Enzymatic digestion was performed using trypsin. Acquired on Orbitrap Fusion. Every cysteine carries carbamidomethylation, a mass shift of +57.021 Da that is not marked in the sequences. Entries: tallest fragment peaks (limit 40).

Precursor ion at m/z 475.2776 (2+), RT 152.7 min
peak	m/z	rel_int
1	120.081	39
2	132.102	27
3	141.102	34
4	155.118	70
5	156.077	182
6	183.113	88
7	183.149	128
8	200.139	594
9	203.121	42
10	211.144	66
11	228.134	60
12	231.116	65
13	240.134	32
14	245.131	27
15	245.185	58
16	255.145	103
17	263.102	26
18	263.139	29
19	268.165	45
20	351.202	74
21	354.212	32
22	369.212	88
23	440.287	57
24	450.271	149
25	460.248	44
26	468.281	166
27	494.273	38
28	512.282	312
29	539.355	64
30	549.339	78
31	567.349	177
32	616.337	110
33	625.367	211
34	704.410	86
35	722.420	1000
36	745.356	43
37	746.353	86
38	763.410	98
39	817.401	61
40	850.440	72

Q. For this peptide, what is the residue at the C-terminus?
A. Histidine (H).

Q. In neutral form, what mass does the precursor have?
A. 948.541 Da; that is (m/z − 1.00728) times 2.

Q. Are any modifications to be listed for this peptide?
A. Negative.

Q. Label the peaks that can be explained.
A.
156.077,y1
255.145,y2
354.212,y3
512.282,y5
625.367,y6
722.420,y7
228.134,b2
494.273,y5-H2O
704.410,y7-H2O
200.139,a2
183.149,int(IP-CO)
211.144,int(IP)
268.165,int(PLG)
369.212,int(PLGT)
468.281,int(PLGTV)
567.349,int(PLGTVV)

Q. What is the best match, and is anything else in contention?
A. {"NIPLGTVVH": "confident, 99%"}

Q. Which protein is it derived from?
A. Large ribosomal subunit protein uL2 (rplB, A0A6N2SA51), residues 135 to 143.

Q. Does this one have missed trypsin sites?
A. There are none.

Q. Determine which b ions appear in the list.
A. b2.

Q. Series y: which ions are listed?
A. y1, y2, y3, y5, y6 and y7.